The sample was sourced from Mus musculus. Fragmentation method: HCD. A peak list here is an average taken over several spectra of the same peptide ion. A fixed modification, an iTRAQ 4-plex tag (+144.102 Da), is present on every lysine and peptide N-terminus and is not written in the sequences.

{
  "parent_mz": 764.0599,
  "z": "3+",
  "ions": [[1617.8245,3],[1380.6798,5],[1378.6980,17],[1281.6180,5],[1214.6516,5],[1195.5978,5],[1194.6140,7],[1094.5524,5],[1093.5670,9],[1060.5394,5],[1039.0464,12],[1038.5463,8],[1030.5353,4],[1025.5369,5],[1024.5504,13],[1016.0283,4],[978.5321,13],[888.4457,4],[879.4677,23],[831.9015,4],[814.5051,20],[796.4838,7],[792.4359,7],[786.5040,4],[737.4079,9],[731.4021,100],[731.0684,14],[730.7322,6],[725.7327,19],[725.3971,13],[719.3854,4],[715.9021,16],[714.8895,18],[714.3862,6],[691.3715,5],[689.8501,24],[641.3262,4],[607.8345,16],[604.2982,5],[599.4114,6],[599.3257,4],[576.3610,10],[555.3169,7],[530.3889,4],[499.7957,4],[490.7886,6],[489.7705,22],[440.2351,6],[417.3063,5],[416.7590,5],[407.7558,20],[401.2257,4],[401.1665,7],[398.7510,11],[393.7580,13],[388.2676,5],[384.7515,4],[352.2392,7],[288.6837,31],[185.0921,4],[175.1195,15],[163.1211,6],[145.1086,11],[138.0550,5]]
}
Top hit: KLS(ph)SQPSTDVSTDKER
Confidence: 0.80
Lower-ranked matches: KLSS(ph)QPSTDVSTDKER (confidence 0.15)
These differ only in where the modification sits.
Source protein: Biorientation of chromosomes in cell division protein 1-like 1 (Bod1l, E9Q6J5)
Taxon: Mus musculus
Peak assignments under the best match:
precursor-H3PO4+++	731.4021
y3++	288.6837
y11++	689.8501
y6	879.4677
y7++	489.7705
b5-H3PO4++	407.7558
b5-H3PO4	814.5051
y11	1378.6980
b9-H3PO4++	607.8345
y1	175.1195
y7	978.5321
intact tag	145.1086
y3	576.3610
y8	1093.5670
internal-PSTD	401.1665
y5	792.4359
y9	1194.6140
y6++	440.2351
b3-H3PO4	599.4114
b1	417.3063
b9-H3PO4	1214.6516
y9 iso1	1195.5978
y8 iso1	1094.5524
internal-PS	185.0921
b7-H3PO4++	499.7957
y15-H3PO4++	888.4457
y14-H3PO4++	831.9015
y10++	641.3262
b2	530.3889